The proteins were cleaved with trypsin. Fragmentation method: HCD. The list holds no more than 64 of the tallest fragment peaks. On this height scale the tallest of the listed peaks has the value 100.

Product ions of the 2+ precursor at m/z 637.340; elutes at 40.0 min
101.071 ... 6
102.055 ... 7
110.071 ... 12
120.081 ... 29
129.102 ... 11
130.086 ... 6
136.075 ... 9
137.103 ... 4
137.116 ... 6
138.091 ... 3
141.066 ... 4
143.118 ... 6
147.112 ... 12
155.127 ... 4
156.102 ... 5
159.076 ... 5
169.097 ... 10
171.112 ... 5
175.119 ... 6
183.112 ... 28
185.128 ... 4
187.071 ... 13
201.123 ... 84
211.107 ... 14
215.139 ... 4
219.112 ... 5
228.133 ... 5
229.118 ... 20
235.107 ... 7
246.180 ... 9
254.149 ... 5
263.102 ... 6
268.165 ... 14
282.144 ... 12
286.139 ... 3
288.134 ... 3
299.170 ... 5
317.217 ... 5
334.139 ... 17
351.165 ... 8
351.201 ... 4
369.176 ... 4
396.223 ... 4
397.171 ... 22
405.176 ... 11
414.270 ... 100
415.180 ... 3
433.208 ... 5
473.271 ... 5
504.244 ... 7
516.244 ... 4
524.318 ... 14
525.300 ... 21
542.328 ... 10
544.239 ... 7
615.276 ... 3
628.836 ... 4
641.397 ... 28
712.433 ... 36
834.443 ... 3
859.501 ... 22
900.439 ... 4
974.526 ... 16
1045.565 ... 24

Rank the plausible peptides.
EVADFAVQPAVK (99%)

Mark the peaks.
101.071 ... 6 [immonium Q]
102.055 ... 7 [a1]
110.071 ... 12 [none]
120.081 ... 29 [immonium F]
129.102 ... 11 [y1-H2O]
130.086 ... 6 [y1-NH3]
136.075 ... 9 [none]
137.103 ... 4 [none]
137.116 ... 6 [none]
138.091 ... 3 [none]
141.066 ... 4 [none]
143.118 ... 6 [internal-VA-CO]
147.112 ... 12 [y1]
155.127 ... 4 [none]
156.102 ... 5 [none]
159.076 ... 5 [internal-AD-CO]
169.097 ... 10 [internal-PA]
171.112 ... 5 [internal-VA]
175.119 ... 6 [none]
183.112 ... 28 [none]
185.128 ... 4 [none]
187.071 ... 13 [internal-AD]
201.123 ... 84 [a2]
211.107 ... 14 [b2-H2O]
215.139 ... 4 [none]
219.112 ... 5 [internal-FA]
228.133 ... 5 [internal-VQ]
229.118 ... 20 [b2]
235.107 ... 7 [internal-DF-CO]
246.180 ... 9 [y2]
254.149 ... 5 [none]
263.102 ... 6 [internal-DF]
268.165 ... 14 [internal-PAV]
282.144 ... 12 [b3-H2O]
286.139 ... 3 [internal-VAD]
288.134 ... 3 [none]
299.170 ... 5 [internal-AVQ]
317.217 ... 5 [y3]
334.139 ... 17 [internal-ADF]
351.165 ... 8 [none]
351.201 ... 4 [none]
369.176 ... 4 [none]
396.223 ... 4 [internal-AVQP]
397.171 ... 22 [b4-H2O]
405.176 ... 11 [internal-ADFA]
414.270 ... 100 [y4]
415.180 ... 3 [b4]
433.208 ... 5 [internal-VADF]
473.271 ... 5 [none]
504.244 ... 7 [none]
516.244 ... 4 [none]
524.318 ... 14 [none]
525.300 ... 21 [y5-NH3]
542.328 ... 10 [y5]
544.239 ... 7 [b5-H2O]
615.276 ... 3 [b6-H2O]
628.836 ... 4 [none]
641.397 ... 28 [y6]
712.433 ... 36 [y7]
834.443 ... 3 [none]
859.501 ... 22 [y8]
900.439 ... 4 [none]
974.526 ... 16 [y9]
1045.565 ... 24 [y10]

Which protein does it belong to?
Coiled-coil domain-containing protein 32 (CCDC32, Q9BV29), residues 55 to 66.

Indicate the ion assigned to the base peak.
The annotation at m/z 414.270 is y4, which stands for the last 4 residues (PAVK), charge 1+.

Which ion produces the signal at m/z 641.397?
What appears at m/z 641.397 is y6, namely the last 6 residues (VQPAVK), charge 1+.